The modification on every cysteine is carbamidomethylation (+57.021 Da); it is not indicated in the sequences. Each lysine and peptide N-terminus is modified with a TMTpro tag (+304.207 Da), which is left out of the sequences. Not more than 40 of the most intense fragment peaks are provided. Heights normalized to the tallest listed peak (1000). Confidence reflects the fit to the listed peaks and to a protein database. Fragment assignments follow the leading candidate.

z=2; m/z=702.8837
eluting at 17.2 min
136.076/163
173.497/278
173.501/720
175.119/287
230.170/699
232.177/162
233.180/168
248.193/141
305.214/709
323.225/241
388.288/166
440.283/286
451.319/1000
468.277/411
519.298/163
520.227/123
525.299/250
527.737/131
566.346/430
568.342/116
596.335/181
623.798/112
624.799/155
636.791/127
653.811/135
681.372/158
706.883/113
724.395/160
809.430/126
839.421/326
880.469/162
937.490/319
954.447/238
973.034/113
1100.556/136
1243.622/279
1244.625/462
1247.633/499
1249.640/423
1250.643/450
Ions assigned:
immonium Y: 136.076
intact tag: 305.214
a(1): 440.283
y(1): 451.319
b(1): 468.277
b(2): 525.299
y(2): 566.346
a(3): 568.342
b(3): 596.335
y(3): 681.372
b(4): 724.395
y(4): 809.430
b(5): 839.421
y(5): 880.469
y(6): 937.490
b(6): 954.447
Rank 1: YGAQDDK, firm
PTMs: only the fixed ones | Mass error: -1.0 ppm | Intensity explained: 44% | Backbone bonds with an ion: 6 of 6 | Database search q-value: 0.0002 | Source protein: Glutamate receptor ionotropic, kainate 3 (Grik3, P42264) | Residues: 491-497 | Species: Rattus norvegicus | Precursor neutral mass: 1403.753 Da | Residues the ladder does not order: none

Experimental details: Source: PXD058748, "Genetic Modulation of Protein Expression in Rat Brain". Derived from Rattus norvegicus. The sample: material: whole brain. Enzyme used for proteolysis: trypsin. For these measurements the instrument was Orbitrap Fusion and fragmentation was done by HCD.